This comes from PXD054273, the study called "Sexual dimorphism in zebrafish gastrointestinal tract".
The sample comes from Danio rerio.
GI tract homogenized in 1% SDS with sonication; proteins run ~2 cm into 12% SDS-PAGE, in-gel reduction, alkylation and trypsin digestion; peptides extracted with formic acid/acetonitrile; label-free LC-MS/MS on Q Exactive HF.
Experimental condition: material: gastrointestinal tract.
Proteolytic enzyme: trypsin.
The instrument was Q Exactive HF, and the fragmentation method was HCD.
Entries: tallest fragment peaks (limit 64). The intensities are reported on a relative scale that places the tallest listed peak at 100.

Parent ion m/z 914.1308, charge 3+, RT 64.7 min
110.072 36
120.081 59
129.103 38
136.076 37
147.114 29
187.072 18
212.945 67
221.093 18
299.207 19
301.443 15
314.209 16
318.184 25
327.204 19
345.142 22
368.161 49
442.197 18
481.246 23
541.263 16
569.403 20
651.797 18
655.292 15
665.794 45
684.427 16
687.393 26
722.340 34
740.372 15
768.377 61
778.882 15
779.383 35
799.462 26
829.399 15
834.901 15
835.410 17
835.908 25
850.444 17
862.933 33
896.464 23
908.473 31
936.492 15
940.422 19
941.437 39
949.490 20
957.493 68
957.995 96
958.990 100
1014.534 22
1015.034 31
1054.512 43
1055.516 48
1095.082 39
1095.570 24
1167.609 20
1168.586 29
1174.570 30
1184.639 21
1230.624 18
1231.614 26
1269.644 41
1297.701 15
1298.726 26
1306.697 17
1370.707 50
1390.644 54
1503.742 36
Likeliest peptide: C(cam)TYKPTQEGQHIIYITFAGGQISK 60%
Precursor neutral mass: 2739.371 Da
Peak assignments: 120.081 is immonium F; 665.794 is b11²⁺; 129.103 is y1-H2O; 136.076 is immonium Y; 110.072 is immonium H; 722.340 is b12²⁺; 908.473 is y9; 147.114 is y1; 1184.639 is y11; 1167.609 is y11-NH3; 778.882 is b13²⁺; 1297.701 is y12